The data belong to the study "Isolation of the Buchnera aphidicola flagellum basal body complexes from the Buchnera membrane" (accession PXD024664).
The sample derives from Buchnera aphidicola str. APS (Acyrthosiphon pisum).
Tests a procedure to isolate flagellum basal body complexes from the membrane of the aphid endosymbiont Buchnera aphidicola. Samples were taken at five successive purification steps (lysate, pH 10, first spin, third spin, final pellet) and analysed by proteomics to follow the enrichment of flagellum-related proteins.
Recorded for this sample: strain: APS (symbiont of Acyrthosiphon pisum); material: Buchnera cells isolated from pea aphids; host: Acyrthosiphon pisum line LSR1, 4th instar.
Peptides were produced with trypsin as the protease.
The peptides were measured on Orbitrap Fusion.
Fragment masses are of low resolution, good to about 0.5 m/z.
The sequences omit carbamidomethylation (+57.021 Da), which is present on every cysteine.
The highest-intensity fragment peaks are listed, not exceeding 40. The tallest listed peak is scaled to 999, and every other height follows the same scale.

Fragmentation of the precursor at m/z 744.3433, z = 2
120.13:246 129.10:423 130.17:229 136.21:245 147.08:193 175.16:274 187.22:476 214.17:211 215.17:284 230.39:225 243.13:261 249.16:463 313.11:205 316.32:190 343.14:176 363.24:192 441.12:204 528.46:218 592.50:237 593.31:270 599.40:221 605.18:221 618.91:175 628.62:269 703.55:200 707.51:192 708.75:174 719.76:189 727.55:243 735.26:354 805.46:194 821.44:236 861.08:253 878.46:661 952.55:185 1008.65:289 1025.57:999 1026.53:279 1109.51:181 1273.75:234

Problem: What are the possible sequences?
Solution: TLTM(+15.99)FGNNTESTR
Match confidence: firm

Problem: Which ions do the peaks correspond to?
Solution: 175.16 -> y1, 363.24 -> y3, 593.31 -> y5, 707.51 -> y6, 821.44 -> y7, 878.46 -> y8, 1025.57 -> y9, 1273.75 -> y11, 215.17 -> b2, 316.32 -> b3, 187.22 -> a2, 735.26 -> parent-H2O^2+, 120.13 -> imm. F, 1026.53 -> y9 isotope

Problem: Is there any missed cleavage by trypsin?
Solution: The peptide contains none.

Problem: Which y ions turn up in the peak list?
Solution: y1, y3, y5, y6, y7, y8, y9 and y11.

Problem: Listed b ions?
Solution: b2 and b3.